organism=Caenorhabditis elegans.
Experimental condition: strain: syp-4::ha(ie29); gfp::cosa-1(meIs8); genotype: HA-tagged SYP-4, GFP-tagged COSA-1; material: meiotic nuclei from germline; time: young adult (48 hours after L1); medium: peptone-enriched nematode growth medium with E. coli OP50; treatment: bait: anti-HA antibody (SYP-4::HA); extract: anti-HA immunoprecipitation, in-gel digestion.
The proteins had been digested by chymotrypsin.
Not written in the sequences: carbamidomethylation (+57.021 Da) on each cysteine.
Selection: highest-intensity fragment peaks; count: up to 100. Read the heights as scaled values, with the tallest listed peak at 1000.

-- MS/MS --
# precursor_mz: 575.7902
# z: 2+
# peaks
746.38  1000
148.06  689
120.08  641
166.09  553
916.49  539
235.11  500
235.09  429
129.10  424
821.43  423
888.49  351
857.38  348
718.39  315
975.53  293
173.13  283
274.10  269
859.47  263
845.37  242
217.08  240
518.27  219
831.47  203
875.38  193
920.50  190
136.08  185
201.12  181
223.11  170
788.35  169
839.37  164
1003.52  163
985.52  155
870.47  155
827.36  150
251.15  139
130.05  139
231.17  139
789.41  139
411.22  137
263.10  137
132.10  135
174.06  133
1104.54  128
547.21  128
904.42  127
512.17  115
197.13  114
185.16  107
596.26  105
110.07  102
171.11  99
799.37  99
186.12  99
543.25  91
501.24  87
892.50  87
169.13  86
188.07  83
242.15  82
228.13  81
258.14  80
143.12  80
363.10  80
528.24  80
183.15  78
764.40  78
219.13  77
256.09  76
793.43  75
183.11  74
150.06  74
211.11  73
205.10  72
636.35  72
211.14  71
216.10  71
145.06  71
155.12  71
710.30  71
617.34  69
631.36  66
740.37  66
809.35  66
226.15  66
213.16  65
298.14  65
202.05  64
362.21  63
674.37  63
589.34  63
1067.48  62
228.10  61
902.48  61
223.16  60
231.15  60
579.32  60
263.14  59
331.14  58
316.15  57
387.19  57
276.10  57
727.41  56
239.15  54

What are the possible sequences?
DFVRVELGSE, 0.99

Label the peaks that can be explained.
148.06: y1+ +E, 235.09: y2+ +S, 789.41: y7+, 888.49: y8+ +V, 263.10: b2+ +DF, 518.27: b4+ +VR, 617.34: b5+ +V, 746.38: b6+ +E, 859.47: b7+ +L, 916.49: b8+ +G, 1003.52: b9+ +S, 130.05: y1-H2O+, 217.08: y2-H2O+, 274.10: y3-H2O+, 387.19: y4-H2O+, 870.47: y8-H2O+, 501.24: b4-NH3+, 985.52: b9-H2O+, 235.11: a2+, 589.34: a5+, 718.39: a6+, 831.47: a7+, 975.53: a9+, 258.14: int LGS, 120.08: imm(F)